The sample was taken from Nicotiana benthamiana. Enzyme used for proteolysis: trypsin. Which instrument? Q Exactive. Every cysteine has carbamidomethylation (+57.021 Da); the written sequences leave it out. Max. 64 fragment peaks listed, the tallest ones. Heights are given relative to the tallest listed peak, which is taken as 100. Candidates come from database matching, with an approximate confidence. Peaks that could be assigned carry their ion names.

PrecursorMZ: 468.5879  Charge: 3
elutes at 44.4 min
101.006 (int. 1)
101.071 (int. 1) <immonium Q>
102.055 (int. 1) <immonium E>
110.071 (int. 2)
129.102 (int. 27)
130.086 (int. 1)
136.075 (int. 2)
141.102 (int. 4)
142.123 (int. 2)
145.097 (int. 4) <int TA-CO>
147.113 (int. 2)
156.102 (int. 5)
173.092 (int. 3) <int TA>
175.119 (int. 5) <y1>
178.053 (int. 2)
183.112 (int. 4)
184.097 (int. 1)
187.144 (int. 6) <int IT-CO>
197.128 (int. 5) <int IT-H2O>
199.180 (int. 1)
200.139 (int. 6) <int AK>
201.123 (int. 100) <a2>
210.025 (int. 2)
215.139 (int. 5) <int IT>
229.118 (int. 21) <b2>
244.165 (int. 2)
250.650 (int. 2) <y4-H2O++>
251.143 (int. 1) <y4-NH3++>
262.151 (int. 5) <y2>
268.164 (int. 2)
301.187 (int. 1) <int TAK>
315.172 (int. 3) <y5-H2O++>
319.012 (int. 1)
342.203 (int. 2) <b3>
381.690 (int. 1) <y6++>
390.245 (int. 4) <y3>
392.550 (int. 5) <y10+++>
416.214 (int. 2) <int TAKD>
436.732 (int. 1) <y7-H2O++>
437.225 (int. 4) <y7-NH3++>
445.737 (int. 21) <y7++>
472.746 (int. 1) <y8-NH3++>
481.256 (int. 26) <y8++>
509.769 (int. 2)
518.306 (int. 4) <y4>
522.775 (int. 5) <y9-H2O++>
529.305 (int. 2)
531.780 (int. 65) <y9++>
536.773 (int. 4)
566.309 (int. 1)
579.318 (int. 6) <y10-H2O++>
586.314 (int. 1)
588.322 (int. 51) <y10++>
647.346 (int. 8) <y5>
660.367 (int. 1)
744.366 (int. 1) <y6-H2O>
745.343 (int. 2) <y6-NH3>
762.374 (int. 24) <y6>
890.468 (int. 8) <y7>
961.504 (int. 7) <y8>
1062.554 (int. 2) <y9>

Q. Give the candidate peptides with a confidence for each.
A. DIITAKDEQKSR
Confidence: 99%
Competing matches: none in contention